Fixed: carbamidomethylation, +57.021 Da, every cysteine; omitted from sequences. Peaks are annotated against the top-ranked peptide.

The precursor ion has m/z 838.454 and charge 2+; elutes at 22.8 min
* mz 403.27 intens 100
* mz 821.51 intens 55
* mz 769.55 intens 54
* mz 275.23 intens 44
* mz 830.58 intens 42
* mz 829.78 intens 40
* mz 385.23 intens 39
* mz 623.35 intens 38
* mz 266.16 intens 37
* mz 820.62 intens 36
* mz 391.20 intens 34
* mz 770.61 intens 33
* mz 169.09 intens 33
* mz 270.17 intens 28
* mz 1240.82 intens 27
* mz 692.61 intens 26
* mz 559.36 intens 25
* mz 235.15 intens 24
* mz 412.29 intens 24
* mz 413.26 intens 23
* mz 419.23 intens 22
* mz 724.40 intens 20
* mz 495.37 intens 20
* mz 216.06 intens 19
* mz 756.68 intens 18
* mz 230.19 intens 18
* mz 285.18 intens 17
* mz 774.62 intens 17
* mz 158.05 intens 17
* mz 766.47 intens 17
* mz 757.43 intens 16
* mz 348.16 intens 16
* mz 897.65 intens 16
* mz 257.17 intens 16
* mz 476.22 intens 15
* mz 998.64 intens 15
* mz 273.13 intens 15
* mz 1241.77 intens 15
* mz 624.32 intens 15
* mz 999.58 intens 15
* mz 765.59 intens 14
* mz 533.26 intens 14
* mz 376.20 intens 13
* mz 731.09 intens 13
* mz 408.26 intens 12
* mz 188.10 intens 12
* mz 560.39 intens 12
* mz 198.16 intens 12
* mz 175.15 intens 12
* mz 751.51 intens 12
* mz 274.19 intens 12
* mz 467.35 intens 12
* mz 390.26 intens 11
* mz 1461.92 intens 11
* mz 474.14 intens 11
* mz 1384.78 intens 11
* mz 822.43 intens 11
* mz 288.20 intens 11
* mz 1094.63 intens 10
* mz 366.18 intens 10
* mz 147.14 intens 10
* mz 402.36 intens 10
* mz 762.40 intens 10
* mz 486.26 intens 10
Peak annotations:
ion	m/z
y6	769.55
y2	275.23
precursor-H2O++	829.78
y6 13C	770.61
y11	1240.82
y4	559.36
y3	412.29
b4-NH3	419.23
b2	216.06
y14++	774.62
y7	897.65
y2-H2O	257.17
b5-NH3	476.22
y8	998.64
b3	273.13
y11 13C	1241.77
b14++ or y14-H2O++	765.59
b6-NH3	533.26
y13++	731.09
a4	408.26
a2	188.10
y4 13C	560.39
b2-H2O	198.16
y6-H2O	751.51
b13-NH3	1384.78
y1	147.14
b8-NH3	762.40
Candidates: {"QSGYGGQTKPIFHKK": 0.99}
Calculated mass: 1674.8842 Da
Share of listed intensity explained: 38%
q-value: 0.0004
Protein match: Large ribosomal subunit protein eL42 (RPL44, P17843)
Protein positions: 47-61
Protein's organism: Trypanosoma brucei

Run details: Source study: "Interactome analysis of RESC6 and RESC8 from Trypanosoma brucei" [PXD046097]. The sample was obtained from Trypanosoma brucei. Conditions of this sample: strain: procyclic form 29-13; material: mitochondrial extract; extract: streptavidin pulldown of biotinylated proteins; genotype: parental (no TurboID). The peptides come from proteins digested with trypsin. Fragmentation: HCD; instrument: Orbitrap Fusion Lumos. Low-resolution MS/MS; allow 0.5 m/z on fragment masses.